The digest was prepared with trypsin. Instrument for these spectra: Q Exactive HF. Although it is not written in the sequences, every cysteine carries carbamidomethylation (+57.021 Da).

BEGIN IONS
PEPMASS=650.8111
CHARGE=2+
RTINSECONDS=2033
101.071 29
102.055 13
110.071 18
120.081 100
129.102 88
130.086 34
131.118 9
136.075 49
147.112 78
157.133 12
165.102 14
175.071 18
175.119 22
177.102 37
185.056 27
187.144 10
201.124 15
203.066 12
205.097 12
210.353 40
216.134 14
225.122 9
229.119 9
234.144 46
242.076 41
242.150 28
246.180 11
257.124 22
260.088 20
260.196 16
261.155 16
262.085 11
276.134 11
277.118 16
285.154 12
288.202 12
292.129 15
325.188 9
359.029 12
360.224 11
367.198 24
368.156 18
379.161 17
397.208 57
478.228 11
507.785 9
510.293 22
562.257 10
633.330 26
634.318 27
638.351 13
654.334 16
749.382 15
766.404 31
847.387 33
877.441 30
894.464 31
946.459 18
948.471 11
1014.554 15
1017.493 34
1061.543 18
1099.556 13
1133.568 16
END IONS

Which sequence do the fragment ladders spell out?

The precursor, m/z 650.8111 with charge state 2+, has neutral mass 1299.608 Da.

Reading the y ions from the C-terminus, with water plus a proton (19.018) as the start:
y1 147.112: +128.094 = K
y2 234.144: +87.032 = S
y3 397.208: +163.064 = Y
y4 510.293: +113.085 = L/I
y5 638.351: +128.058 = Q
y6 766.404: +128.053 = Q
y7 894.464: +128.060 = Q
Delta (MH+ - last y): 406.15 = a stretch that the mass alone does not identify

b-ion series, N-terminus onward, starting at 1.007 (a proton):
b2 203.066: +202.059 = a gap, perhaps A + M, or D + S
b3 260.088: +57.022 = G

Across the two ladders, b 260.088 to the complement of y 894.464: 147.07 = F

Putting the steps together: {202.059}GFQQQLYSK. This is not a full sequence. Any L could be I.

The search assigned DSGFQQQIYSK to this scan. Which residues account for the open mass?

Gap 202.059 -> DS (202.059)
Whole peptide: calculated 1299.610 Da, measured 1299.608.

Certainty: confident
Peak assignments:
imm Q 101.071
imm F 120.081
y1-H2O 129.102
y1-NH3 130.086
imm Y 136.075
y1 147.112
a2 175.071
int(GF-CO) 177.102
b2-H2O 185.056
b2 203.066
int(GF) 205.097
y2-H2O 216.134
y2 234.144
b3-H2O 242.076
int(QI) 242.150
int(QQ) 257.124
b3 260.088
int(FQ) 276.134
int(SGF) 292.129
y3 397.208
y4 510.293
y5 638.351
y6-NH3 749.382
y6 766.404
y7-NH3 877.441
y7 894.464